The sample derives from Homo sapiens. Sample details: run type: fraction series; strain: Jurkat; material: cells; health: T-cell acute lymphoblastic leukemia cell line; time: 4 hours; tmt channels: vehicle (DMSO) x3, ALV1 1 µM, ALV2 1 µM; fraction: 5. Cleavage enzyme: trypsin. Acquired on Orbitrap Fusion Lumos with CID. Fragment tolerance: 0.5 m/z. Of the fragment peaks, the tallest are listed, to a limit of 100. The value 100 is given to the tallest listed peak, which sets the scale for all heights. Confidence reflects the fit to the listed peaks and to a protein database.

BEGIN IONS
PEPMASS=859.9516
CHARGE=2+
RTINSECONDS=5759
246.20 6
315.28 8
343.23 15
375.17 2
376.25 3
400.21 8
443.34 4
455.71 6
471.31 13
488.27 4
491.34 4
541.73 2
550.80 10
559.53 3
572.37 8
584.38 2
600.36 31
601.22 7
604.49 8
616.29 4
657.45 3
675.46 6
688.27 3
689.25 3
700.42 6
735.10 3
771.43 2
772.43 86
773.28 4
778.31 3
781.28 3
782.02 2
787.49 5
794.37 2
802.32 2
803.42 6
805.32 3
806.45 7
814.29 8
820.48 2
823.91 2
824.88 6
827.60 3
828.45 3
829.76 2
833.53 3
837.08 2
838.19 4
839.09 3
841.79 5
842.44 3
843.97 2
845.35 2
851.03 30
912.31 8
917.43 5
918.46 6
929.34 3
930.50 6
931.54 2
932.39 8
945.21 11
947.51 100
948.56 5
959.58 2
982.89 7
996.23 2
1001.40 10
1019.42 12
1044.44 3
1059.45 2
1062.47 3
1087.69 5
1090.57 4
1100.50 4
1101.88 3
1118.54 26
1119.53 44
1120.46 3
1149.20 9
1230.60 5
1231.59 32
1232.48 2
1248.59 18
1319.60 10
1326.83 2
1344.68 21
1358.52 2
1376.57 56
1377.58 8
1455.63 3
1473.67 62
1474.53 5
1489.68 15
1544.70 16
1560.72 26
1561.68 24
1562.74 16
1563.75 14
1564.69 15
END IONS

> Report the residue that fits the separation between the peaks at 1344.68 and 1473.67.
For a gap of 128.99, the match is glutamate (E), with residue mass 129.04.

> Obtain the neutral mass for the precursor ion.
The calculation (m/z − 1.00728) × 2 returns 1717.889 Da.

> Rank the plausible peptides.
- [TMT6plex]-LGAEGDC[Carbamidomethyl]SVLLEAR (confident, 99%)

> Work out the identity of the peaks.
mz,ion
246.20,y2+
315.28,a1+
343.23,b1+
375.17,y3+
400.21,b2+
443.34,a3+
471.31,b3+
488.27,y4+
572.37,a4+
584.38,y5-NH3+
600.36,b4+
657.45,b5+
700.42,y6+
772.43,b6+
773.28,b6+ M+1
787.49,y7+
851.03,prec-H2O++
930.50,y8-NH3+
931.54,y8-NH3+ M+1
932.39,b7+
947.51,y8+
948.56,y8+ M+1
1001.40,b8-H2O+
1019.42,b8+
1044.44,y9-H2O+
1062.47,y9+
1090.57,a9+
1100.50,b9-H2O+
1118.54,b9+
1119.53,y10+
1120.46,y10+ M+1
1230.60,y11-H2O+
1231.59,b10+
1232.48,b10+ M+1
1248.59,y11+
1319.60,y12+
1344.68,b11+
1358.52,y13-H2O+
1376.57,y13+
1377.58,y13+ M+1
1455.63,b12-H2O+
1473.67,b12+
1474.53,b12+ M+1
1544.70,b13+

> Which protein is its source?
Synaptojanin-2 (SYNJ2, O15056), residues 13 to 26.